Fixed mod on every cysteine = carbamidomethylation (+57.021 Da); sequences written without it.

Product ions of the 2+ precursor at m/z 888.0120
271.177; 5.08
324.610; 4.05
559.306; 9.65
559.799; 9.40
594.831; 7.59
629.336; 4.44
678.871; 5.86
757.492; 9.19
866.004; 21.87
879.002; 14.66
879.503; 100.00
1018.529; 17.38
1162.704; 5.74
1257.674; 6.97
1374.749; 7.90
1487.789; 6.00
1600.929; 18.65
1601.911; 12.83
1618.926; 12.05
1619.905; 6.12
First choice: RGAQTVLYEVASVLLR (high)
Modifications: none
Elemental formula: C79H135N23O23
Precursor mass error: -0.4 ppm
Explained intensity: 83%
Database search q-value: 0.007
Taxon: Myxococcus xanthus
Neutral mass: 1774.009 Da
Order not fixed by the main ion series: G2-V6, L7-E9, S12-V13
Assigned peaks:
- parent-NH3++, 879.503
- b15, 1600.929
- b9, 1018.529
- parent-H2O++, 879.002
- y15-NH3, 1601.911
- y15, 1618.926
- b10++, 559.306
- y7, 757.492
- b13, 1374.749
- b11++, 594.831
- b12-H2O, 1257.674
- b13-H2O++, 678.871
- y10, 1162.704
- y2-NH3, 271.177
- b12-H2O++, 629.336

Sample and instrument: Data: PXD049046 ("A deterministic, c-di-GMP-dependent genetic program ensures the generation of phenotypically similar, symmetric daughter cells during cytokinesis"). The analysed material came from Myxococcus xanthus. The peptides result from digestion with trypsin. MS/MS on Orbitrap Exploris 480, fragmentation by HCD.